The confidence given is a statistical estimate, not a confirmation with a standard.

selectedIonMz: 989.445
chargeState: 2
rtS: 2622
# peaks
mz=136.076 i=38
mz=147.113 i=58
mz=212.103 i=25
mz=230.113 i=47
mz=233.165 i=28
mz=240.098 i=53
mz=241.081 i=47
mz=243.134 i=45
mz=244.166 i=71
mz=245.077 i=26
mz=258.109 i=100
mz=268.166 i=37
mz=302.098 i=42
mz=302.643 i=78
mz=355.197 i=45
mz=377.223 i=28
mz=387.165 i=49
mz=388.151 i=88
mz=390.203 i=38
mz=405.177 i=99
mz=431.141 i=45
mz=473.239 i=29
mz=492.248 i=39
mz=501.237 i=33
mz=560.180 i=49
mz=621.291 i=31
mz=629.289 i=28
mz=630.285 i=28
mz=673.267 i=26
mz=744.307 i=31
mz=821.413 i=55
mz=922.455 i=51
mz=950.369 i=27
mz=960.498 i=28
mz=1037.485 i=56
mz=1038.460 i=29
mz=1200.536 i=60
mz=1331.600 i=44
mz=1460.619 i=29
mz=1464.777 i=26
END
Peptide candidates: {"QEFLEMYDTSLEDMVK": "99%"}
Mods: none
Elemental formula: C86H132N18O31S2
Theoretical neutral mass: 1976.8747 Da
Bond coverage: 12 of 15
Protein's organism: Echinococcus multilocularis
Neutral mass: 1976.875 Da
Order not fixed by the main ion series: Q1-E2, S10-L11, M14-V15
Assignments: y_1 +K (147.113), y_3 +MV (377.223), y_4 +D (492.248), y_5 +E (621.291), y_7 +SL (821.413), y_8 +T (922.455), y_9 +D (1037.485), y_10 +Y (1200.536), y_11 +M (1331.600), y_12 +E (1460.619), b_2 +QE (258.109), b_3 +F (405.177), b_2-H2O (240.098), b_2-NH3 (241.081), b_3-H2O (387.165), b_3-NH3 (388.151), b_4-NH3 (501.237), b_5-H2O (629.289), a_2 (230.113), int(LE) (243.134), int(ED) (245.077), int(EFL) (390.203), immonium Y (136.076)

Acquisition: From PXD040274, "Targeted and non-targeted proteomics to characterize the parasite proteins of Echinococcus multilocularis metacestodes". Sample organism: Echinococcus multilocularis. Experimental condition: material: metacestode vesicle tissue; method: nanoLC C18, Q Exactive, data-dependent label-free. Proteins were proteolysed with trypsin. Peptides were fragmented with HCD.